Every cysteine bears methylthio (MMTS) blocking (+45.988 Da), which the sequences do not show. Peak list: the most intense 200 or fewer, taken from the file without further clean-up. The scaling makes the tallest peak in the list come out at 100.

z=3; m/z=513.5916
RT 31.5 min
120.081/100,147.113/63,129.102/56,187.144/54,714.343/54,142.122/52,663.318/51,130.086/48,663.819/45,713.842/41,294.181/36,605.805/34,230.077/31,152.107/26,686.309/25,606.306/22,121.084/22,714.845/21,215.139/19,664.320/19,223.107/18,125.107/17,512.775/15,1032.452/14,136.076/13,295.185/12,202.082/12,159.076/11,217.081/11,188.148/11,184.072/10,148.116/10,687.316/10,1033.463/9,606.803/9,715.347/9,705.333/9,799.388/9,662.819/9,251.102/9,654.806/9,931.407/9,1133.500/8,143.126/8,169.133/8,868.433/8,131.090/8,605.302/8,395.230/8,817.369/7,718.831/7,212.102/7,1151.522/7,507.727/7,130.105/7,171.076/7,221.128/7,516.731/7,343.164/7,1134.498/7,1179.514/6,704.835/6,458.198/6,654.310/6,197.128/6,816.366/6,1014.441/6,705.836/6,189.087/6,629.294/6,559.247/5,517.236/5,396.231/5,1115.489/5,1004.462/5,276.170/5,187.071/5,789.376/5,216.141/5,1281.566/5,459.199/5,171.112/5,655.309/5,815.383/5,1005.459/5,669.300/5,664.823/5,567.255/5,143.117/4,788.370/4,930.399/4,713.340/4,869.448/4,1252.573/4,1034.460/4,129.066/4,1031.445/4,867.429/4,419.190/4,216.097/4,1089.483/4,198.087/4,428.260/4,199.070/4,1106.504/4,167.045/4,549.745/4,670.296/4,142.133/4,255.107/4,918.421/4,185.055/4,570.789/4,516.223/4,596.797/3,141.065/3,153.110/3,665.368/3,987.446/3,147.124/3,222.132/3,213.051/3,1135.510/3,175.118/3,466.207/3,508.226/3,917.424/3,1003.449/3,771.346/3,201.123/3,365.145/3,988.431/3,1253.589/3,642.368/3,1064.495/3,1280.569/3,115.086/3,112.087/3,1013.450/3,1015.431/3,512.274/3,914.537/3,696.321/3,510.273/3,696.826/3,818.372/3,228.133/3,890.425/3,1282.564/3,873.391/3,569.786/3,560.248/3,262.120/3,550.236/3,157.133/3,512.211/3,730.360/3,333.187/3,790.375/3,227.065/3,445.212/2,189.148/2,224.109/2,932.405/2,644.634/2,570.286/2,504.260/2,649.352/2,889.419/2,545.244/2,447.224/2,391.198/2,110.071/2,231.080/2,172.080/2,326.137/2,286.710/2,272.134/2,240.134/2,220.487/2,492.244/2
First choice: LTDADRPNFNTFK
Confidence: 99%
Monoisotopic mass: 1537.7525 Da
Explained intensity: 31%
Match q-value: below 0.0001
Organism: Diaphorina citri
Neutral mass: 1537.753 Da
Stretches of unproven order: P7-N10
Assigned peaks:
R-NH3 immonium 112.09
F immonium 120.08
F immonium iso1 121.08
y1-H2O 129.10
y1-NH3 130.09
y1-H2O iso1 130.11
y1-NH3 iso1 131.09
y1 147.11
y1 iso1 148.12
a2 187.14
a2 iso1 188.15
b2-H2O 197.13
b2 215.14
b2 iso1 216.14
y2-H2O 276.17
y2 294.18
y2 iso1 295.19
y3 395.23
internal DADR 458.20
y4-NH3 492.24
b5 516.22
y9 2+ 569.79
y9 2+ iso1 570.29
y10 2+ 605.30
y11 2+ 662.82
y12 2+ 713.34
y7 867.43

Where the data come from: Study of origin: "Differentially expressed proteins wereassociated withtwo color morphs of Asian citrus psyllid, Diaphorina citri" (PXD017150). Material from Diaphorina citri was analysed. Whole psyllids cryoground, TCA/acetone precipitation, urea/TEAB resuspension, DTT reduction, MMTS alkylation, trypsin digestion, MCX SPE cleanup; LC-MS/MS on a Q Exactive. Proteolytic enzyme: trypsin. For these measurements the instrument was Q Exactive.